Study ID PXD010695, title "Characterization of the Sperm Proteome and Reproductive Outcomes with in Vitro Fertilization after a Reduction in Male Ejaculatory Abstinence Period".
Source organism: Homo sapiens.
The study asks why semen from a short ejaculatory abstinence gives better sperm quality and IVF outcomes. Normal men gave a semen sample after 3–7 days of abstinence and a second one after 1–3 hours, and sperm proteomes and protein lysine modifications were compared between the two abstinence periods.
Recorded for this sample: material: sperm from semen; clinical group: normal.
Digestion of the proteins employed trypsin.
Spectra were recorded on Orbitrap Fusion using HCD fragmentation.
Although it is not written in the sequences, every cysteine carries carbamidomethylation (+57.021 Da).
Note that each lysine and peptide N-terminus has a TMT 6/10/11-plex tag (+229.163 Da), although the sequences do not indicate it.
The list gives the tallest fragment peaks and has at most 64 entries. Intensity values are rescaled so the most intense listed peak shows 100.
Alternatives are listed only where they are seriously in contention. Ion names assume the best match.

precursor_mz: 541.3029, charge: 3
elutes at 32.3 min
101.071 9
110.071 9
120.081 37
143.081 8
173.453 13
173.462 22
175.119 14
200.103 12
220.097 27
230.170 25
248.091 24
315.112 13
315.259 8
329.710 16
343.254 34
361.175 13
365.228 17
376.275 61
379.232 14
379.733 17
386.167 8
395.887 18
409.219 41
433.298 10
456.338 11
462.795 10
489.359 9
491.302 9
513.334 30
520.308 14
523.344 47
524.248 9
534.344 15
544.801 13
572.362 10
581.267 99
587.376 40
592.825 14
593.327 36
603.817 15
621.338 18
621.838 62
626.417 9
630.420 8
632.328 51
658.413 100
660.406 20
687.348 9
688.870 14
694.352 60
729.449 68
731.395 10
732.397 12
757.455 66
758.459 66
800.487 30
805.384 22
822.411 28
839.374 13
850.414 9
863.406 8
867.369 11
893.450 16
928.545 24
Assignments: 175.12 -> y1; 409.22 -> y3; 524.25 -> y4; 581.27 -> y5; 694.35 -> y6; 822.41 -> y7; 893.45 -> y8; 343.25 -> b1; 587.38 -> b3; 658.41 -> b4; 729.45 -> b5; 800.49 -> b6; 928.55 -> b7; 805.38 -> y7-NH3; 315.26 -> a1; 630.42 -> a4; 101.07 -> imm(Q); 120.08 -> imm(F); 230.17 -> cleaved tag
Assignment: LPFAAAQIGN(+0.98)SFR (confidence 0.99)
Modified residues: deamidation on N10
Calculated monoisotopic mass: 1620.8827 Da
Explained intensity: 42%
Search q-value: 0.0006
Protein match: Glycine--tRNA ligase (GARS1, P41250)
Residues: 319-331
Organism: Homo sapiens
Observed mass: 1620.887 Da
Order taken from the database: P2-F3, S11-F12